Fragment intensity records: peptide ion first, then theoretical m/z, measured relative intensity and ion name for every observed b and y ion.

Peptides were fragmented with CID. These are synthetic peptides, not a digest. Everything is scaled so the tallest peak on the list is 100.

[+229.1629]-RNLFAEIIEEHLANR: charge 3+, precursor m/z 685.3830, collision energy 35
289.162 5 y2
305.675 7 y5 2+
360.199 17 y3
370.196 5 y6 2+
380.737 10 b4 2+
386.271 7 b1
416.256 17 b5 2+
434.717 7 y7 2+
473.283 41 y4
480.777 100 b6 2+
491.259 17 y8 2+
500.314 22 b2
537.319 71 b7 2+
547.801 32 y9 2+
593.861 44 b8 2+
610.342 56 y5
612.323 12 y10 2+
613.398 15 b3
647.841 41 y11 2+
658.382 71 b9 2+
721.375 10 y12 2+
722.904 90 b10 2+
739.385 34 y6
760.467 10 b4
777.917 20 y13 2+
791.433 37 b11 2+
831.504 15 b5
834.939 12 y14 2+
847.975 20 b12 2+
868.427 63 y7
883.494 17 b13 2+
940.515 37 b14 2+
960.546 22 b6
981.511 29 y8
1073.630 12 b7
1094.595 15 y9
1186.715 7 b8
1223.638 2 y10
1315.757 5 b9
1444.800 5 b10

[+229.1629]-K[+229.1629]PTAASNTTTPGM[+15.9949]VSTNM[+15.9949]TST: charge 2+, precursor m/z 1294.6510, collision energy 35
587.428 18 b1
670.271 2 y6
716.414 1 b10 2+
757.303 4 y7
785.529 2 b3
793.451 1 b12 2+
856.566 9 b4
916.503 7 b14 2+
927.603 8 b5
960.019 5 b15 2+
1003.407 2 y9
1010.543 4 b16 2+
1014.635 4 b6
1060.429 1 y10
1067.564 10 b17 2+
1128.678 11 b7
1141.082 11 b18 2+
1157.481 59 y11
1191.606 8 b19 2+
1229.725 12 b8
1235.122 14 b20 2+
1258.529 15 y12
1330.773 23 b9
1359.577 2 y13
1431.821 100 b10
1460.624 3 y14
1574.667 1 y15
1585.895 3 b12
1661.699 4 y16
1732.930 10 b13
1803.774 2 y18
1831.999 18 b14
1919.031 3 b15

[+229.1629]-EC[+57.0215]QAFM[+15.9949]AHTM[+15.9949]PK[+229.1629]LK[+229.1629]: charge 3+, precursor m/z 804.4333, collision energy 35
596.380 1 y6 2+
661.297 1 b9 2+
734.815 1 b10 2+
773.946 2 y9 2+
783.341 100 b11 2+
943.670 2 y4

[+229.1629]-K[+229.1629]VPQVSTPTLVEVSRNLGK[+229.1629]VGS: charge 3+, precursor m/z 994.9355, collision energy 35
456.308 6 b4 2+
505.842 5 b5 2+
530.327 2 y8 2+
549.358 6 b6 2+
587.428 49 b1
599.882 8 b7 2+
619.398 2 y4
623.377 10 y10 2+
676.419 9 y5
686.497 31 b2
687.899 9 y11 2+
698.932 8 b9 2+
737.433 2 y12 2+
755.474 4 b10 2+
783.549 1 b3
789.503 5 y6
793.975 3 y13 2+
805.008 5 b11 2+
869.529 7 b12 2+
893.025 22 y15 2+
903.546 8 y7
911.608 7 b4
919.064 5 b13 2+
943.549 13 y16 2+
962.580 11 b14 2+
1010.676 6 b5
1036.599 6 y18 2+
1040.630 7 b15 2+
1059.647 2 y8
1097.708 11 b6
1100.629 3 y19 2+
1146.679 7 y9
1149.155 100 y20 2+
1154.194 9 b17 2+
1182.704 7 b18 2+
1198.756 39 b7
1245.748 5 y10
1361.333 3 b19 2+
1374.790 6 y11
1396.856 3 b9
1473.859 4 y12
1509.940 2 b10
1586.943 1 y13
1609.009 1 b11
1738.052 2 b12
1785.043 7 y15
1886.091 1 y16
1973.123 2 y17